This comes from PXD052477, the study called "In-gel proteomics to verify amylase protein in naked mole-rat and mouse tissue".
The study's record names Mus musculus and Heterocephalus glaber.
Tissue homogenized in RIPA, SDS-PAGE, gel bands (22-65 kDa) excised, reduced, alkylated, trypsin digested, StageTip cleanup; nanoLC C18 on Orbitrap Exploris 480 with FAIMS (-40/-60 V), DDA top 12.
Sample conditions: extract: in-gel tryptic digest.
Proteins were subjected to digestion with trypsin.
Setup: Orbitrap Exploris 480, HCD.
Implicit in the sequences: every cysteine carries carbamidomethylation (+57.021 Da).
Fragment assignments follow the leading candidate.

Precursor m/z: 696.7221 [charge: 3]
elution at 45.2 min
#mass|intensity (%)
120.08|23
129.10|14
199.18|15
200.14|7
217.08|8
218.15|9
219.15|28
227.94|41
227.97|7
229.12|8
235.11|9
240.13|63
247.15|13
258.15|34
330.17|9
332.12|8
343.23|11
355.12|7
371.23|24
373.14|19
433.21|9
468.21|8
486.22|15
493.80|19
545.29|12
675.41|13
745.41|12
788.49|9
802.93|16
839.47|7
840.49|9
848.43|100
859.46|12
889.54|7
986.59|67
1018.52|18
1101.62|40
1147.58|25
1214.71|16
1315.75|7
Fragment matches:
y2 +AK: 218.15
y6: 675.41
y7 +I: 788.49
y8 +T: 889.54
y9 +P: 986.59
y9^2+: 493.80
y10 +D: 1101.62
y11 +I: 1214.71
y12 +T: 1315.75
y14^2+ +SS: 745.41
y15^2+ +D: 802.93
y16^2+ +I: 859.46
b3 +GSL: 258.15
b4 +L: 371.23
y1-H2O: 129.10
y2-H2O: 200.14
b3-H2O: 240.13
a4: 343.23
internal-ID: 229.12
internal-TID: 330.17
Best match: GSLLIDSSTIDPTISKELAK
Match confidence: firm, 99%
Next best: none
Formula: C91H158N22O33
Monoisotopic mass: 2087.1362 Da
Error: +4.0 ppm
Share of listed intensity explained: 51%
Bonds covered: 12 of 19
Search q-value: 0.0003
Order not shown by the fragments: G1-L3, S15-L18, A19-K20